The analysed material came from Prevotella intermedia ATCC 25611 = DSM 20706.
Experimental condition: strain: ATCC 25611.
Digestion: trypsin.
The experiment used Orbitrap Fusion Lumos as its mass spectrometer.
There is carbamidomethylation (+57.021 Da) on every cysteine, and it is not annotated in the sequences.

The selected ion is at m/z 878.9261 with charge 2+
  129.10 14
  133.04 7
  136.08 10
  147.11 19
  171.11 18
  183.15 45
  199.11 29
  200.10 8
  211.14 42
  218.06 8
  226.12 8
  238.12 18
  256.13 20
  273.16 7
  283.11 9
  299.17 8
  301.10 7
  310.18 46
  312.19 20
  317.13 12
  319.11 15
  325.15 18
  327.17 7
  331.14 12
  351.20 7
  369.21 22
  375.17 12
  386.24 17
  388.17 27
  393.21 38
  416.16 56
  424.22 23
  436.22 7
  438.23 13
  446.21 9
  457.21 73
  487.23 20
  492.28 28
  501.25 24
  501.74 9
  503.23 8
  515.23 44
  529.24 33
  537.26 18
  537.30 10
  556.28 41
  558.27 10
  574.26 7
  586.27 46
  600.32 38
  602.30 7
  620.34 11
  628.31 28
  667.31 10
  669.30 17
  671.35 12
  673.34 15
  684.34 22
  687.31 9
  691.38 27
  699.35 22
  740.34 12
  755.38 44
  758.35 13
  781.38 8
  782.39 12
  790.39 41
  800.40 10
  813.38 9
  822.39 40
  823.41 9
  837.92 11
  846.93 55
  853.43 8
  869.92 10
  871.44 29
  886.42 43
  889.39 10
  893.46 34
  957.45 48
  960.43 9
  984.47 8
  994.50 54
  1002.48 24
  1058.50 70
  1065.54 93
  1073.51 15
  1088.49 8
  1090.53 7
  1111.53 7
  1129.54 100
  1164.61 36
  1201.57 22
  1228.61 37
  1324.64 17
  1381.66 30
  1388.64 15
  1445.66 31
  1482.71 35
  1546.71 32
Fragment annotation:
129.10: y1-H2O
133.04: imm(C(cam))
136.08: imm(Y)
147.11: y1
171.11: internal VA
183.15: a2
199.11: internal PT
200.10: internal AQ
211.14: b2
218.06: internal GC
238.12: internal PTG-H2O
256.13: internal PTG
299.17: internal AQV
301.10: internal TGC-H2O
310.18: y2
312.19: b3
317.13: internal GCV
319.11: internal TGC
331.14: internal CVA
351.20: b4-H2O
369.21: b4
375.17: internal QVM[Oxidation]
388.17: internal GCVA
393.21: y3-CH4SO
416.16: internal PTGC
446.21: internal AQVM[Oxidation]
457.21: y3
492.28: y4-CH4SO
501.25: a5
515.23: internal PTGCV
529.24: b5
556.28: y4
586.27: internal PTGCVA
600.32: a6
620.34: y5-CH4SO
628.31: b6
667.31: y5-NH3
671.35: a7
684.34: y5
691.38: y6-CH4SO
699.35: b7
755.38: y6
782.39: b8-H2O
800.40: b8
813.38: y15-H2O²⁺
846.93: p-CH4SO²⁺
853.43: b9-H2O
869.92: p-H2O²⁺
871.44: b9
886.42: y7
893.46: y8-CH4SO
957.45: y8
984.47: b10-H2O
994.50: y9-CH4SO
1002.48: b10
1058.50: y9
1065.54: y10-CH4SO
1073.51: b11
1111.53: y10-H2O
1129.54: y10
1164.61: y11-CH4SO
1201.57: b12
1228.61: y11
1324.64: y12-CH4SO
1381.66: y13-CH4SO
1388.64: y12
1445.66: y13
1482.71: y14-CH4SO
1546.71: y14
Shortlist:
1. LPTGCVATAMAQVM[Oxidation]YK (0.95)
Mods: oxidation on M14; Molecular formula: C75H125N19O23S3; Bond coverage: 14 of 15; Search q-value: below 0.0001; Measured neutral mass: 1755.838 Da